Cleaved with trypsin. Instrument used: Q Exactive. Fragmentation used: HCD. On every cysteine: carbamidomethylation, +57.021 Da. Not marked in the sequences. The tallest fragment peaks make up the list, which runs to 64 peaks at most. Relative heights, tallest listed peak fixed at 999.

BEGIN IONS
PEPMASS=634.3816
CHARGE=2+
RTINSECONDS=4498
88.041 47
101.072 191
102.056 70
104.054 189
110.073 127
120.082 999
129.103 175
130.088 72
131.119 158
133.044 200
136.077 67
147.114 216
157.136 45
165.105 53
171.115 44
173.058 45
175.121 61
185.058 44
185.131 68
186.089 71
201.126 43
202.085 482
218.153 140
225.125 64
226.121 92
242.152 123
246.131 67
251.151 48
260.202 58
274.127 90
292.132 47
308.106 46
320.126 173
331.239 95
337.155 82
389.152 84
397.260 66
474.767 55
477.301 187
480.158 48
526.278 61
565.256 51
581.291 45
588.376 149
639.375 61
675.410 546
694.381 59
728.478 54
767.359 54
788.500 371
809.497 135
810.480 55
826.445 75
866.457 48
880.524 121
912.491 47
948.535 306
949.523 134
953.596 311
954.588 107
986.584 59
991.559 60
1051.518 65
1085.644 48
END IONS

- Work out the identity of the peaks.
  y1 147.114
y2 260.202
y6 728.478
y8 953.596
y8^2 477.301
b2 202.085
y1-18 129.103
y1-17 130.088
b2-17 185.058
imm Q 101.072

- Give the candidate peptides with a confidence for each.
  SNLPQLQNLIK [confident, 99%]